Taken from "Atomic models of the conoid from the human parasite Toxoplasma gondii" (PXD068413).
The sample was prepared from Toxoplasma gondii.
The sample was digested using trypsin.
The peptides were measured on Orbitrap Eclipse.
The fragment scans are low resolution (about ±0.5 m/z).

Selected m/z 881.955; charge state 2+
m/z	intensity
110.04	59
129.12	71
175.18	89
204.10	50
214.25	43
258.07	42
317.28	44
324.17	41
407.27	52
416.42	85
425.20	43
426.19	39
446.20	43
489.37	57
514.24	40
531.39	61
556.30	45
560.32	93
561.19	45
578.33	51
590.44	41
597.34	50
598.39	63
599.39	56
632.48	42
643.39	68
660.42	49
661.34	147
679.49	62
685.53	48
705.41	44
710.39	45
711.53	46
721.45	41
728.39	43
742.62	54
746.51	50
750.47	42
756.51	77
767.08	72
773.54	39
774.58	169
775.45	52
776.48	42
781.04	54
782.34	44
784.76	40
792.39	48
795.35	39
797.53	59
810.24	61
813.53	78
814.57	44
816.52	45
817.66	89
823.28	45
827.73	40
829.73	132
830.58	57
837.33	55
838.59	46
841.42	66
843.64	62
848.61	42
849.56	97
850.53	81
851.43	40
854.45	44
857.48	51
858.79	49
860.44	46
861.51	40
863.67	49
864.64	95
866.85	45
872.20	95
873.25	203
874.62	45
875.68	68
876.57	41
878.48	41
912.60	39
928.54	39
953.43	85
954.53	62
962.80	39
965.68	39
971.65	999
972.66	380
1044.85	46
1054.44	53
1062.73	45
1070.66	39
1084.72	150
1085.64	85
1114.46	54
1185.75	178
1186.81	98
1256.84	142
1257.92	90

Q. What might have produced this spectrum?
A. SGAGSM[Oxidation]ATIPTIEDLKR
Est. probability: 99%

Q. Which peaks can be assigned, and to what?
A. 175.18 = y1, 416.42 = y3, 531.39 = y4, 660.42 = y5, 773.54 = y6, 874.62 = y7, 971.65 = y8, 1084.72 = y9, 1185.75 = y10, 1256.84 = y11, 774.58 = y14^2+, 578.33 = b7, 679.49 = b8, 792.39 = b9, 643.39 = y5-NH3, 756.51 = y6-NH3, 829.73 = y16-H2O^2+, 560.32 = b7-H2O, 661.34 = b8-H2O, 873.25 = p-H2O^2+, 561.19 = b7-H2O 13C, 972.66 = y8 13C, 1186.81 = y10 13C, 1257.92 = y11 13C

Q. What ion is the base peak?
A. m/z 971.65 is assigned as y8, that is, the last 8 residues (PTIEDLKR), charge 1+.

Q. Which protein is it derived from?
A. G protein gamma domain-containing protein (TGME49_252880, S8FDT0), residues 2751 to 2767.

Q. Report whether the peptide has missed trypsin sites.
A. The enzyme failed to cut after K16, giving a count of 1.